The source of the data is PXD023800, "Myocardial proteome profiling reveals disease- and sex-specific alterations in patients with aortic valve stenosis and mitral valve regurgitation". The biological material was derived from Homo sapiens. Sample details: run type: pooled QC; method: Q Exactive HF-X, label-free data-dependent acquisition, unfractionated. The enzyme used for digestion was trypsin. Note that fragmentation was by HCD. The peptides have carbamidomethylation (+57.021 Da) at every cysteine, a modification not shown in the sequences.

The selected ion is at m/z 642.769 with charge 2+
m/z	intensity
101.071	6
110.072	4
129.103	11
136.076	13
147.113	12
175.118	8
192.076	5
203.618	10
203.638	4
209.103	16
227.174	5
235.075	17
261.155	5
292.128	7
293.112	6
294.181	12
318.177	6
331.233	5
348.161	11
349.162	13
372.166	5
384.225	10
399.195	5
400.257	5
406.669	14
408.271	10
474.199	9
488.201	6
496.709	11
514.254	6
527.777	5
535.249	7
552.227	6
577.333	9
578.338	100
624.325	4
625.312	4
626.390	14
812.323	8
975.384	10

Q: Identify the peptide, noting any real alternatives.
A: {"AHYTHSDYQY": 0.98}

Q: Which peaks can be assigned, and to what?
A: imm Q (101.071), imm H (110.072), imm Y (136.076), b_2 (209.103), y_2-H2O (292.128), y_2-NH3 (293.112), b_6++ (349.162), b_3 (372.166), b_7++ (406.669), b_8++ (488.201), b_9++ (552.227), b_7 (812.323), b_8 (975.384)

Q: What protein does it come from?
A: Plakophilin-2 (PKP2, Q99959), residues 159 to 168.